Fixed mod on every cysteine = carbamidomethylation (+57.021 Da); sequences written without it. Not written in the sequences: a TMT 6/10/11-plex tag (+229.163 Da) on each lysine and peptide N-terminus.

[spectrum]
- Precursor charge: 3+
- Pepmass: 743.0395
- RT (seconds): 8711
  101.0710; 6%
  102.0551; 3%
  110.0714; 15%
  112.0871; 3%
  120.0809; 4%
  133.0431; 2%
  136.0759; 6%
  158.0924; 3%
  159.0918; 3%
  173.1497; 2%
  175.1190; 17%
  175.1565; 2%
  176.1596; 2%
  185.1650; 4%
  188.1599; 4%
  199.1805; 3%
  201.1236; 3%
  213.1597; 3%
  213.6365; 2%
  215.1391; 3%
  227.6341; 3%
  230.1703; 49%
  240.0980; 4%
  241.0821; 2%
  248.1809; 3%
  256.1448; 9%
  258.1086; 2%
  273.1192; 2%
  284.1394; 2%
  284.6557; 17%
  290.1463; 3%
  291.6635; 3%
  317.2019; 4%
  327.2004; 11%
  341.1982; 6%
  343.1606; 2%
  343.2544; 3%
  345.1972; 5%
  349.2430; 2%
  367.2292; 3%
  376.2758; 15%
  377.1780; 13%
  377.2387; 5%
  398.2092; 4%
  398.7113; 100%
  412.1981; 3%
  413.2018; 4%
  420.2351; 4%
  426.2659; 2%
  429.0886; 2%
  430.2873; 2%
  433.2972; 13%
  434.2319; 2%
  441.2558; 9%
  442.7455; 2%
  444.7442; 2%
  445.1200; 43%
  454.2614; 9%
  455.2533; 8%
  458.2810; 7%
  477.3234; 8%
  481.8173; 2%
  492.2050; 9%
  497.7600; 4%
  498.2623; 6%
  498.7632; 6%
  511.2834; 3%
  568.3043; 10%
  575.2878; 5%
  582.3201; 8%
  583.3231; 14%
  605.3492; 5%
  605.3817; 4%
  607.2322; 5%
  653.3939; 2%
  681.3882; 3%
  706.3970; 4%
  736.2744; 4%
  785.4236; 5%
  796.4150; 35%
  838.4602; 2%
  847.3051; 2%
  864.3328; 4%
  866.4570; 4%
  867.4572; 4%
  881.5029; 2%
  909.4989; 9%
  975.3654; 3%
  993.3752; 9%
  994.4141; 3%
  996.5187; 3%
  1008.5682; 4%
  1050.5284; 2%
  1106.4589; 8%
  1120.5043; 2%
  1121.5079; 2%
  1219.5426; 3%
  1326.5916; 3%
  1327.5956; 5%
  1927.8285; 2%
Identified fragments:
175.1190  y1
290.1463  y2
377.1780  y3
492.2050  y4
607.2322  y5
736.2744  y6
864.3328  y7
993.3752  y8
1106.4589  y9
1219.5426  y10
317.2019  b1
454.2614  b2
227.6341  b2++
511.2834  b3
256.1448  b3++
568.3043  b4
284.6557  b4++
681.3882  b5
341.1982  b5++
796.4150  b6
398.7113  b6++
909.4989  b7
455.2533  b7++
1008.5682  b8
158.0924  y1-NH3
273.1192  y2-NH3
847.3051  y7-NH3
975.3654  y8-H2O
426.2659  a2
653.3939  a5
881.5029  a7
185.1650  int(IV-CO)
213.1597  int(IV)
240.0980  int(EQ-H2O)
258.1086  int(EQ)
343.1606  int(GGLD)
101.0710  imm(Q)
102.0551  imm(E)
110.0714  imm(H)
112.0871  imm(R-NH3)
230.1703  intact tag
What it could be: {"SHGGLDIVIIEQEDDSDR": 0.99}
Mods: only the fixed ones | Monoisotopic mass: 2226.0967 Da | Share of listed intensity explained: 58% | Protein: Semenogelin-1 (SEMG1, P04279) | Position in protein: 430-447 | Species: Homo sapiens | Precursor neutral mass: 2226.097 Da

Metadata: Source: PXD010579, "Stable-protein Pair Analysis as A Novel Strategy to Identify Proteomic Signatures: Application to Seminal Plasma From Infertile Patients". Sample from Homo sapiens. Sample conditions: material: seminal plasma. Enzyme: trypsin. Acquisition: HCD on LTQ Orbitrap Velos.